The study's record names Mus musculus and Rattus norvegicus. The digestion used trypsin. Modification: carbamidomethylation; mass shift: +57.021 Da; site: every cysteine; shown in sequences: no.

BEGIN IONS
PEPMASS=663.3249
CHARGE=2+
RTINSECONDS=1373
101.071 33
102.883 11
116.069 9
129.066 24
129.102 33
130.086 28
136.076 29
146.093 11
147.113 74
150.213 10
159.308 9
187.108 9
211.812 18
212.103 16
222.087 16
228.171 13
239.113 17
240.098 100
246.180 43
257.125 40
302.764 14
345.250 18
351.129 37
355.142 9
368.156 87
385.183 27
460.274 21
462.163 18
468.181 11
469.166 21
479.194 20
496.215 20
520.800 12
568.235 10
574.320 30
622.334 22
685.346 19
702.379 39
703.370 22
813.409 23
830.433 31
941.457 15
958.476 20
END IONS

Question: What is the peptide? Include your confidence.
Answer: (-17.03)-QQQQQQNDVVK
Confidence: 0.99
Alternatives: -

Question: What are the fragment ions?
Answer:
y1	147.113
y2	246.180
y3	345.250
y4	460.274
y5	574.320
y6	702.379
y7	830.433
b2	240.098
b3	368.156
b4	496.215
y1-18	129.102
y1-17	130.086
y2-18	228.171
y6-17	685.346
y7-17	813.409
b2-18	222.087
b3-17	351.129
a2	212.103
internal-QQ	257.125
internal-QQQ	385.183
immonium Q	101.071

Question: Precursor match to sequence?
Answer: The theoretical m/z is 663.3258, which gives an error of -1.4 ppm.

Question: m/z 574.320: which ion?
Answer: The signal at m/z 574.320 corresponds to y5, namely the last 5 residues (NDVVK), charge 1+.

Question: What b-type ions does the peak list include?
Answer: b2, b3 and b4.

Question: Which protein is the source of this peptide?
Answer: Ras-related protein Rab-35 (Rab35, Q6PHN9, Mus musculus), residues 179 to 189 (other genes whose proteins hold it: 1).